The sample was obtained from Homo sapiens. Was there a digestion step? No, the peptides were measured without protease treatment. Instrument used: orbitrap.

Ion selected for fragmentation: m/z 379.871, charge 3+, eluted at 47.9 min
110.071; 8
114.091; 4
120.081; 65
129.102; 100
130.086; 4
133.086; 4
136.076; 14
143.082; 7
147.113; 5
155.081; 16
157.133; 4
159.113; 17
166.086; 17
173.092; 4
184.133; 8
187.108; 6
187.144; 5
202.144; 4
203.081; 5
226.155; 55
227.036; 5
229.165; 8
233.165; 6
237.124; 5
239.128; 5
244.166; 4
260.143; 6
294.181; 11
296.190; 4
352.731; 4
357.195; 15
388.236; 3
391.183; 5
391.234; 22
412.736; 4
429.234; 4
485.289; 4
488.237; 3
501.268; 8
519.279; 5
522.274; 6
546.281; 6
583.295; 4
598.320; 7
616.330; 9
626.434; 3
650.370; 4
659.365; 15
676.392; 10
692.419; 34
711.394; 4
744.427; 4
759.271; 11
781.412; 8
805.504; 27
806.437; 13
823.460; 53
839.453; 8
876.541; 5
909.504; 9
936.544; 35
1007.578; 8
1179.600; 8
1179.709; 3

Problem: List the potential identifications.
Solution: MPKMKMPKF
Chance of being right: 99%
Also possible: none found

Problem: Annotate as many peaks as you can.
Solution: Imm-F = 120.081; y1 = 166.086; y2 = 294.181; b3 = 357.195; int(KMK) = 388.236; int(MKM) = 391.183; y3 = 391.234; int(PKMK) = 485.289; b4 = 488.237; int(KMKM) = 519.279; y4 = 522.274; b5-H2O = 598.320; b5 = 616.330; y5 = 650.370; y6 = 781.412; y7 = 909.504

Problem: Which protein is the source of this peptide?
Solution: Neuroblast differentiation-associated protein AHNAK (AHNAK, Q09666), residues 749 to 757.

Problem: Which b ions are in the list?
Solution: b3, b4 and b5.

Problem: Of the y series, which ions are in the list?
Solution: y1, y2, y3, y4, y5, y6 and y7.

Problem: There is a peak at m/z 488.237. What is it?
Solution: At m/z 488.237 the ion is b4, which denotes the first 4 residues (MPKM), charge 1+.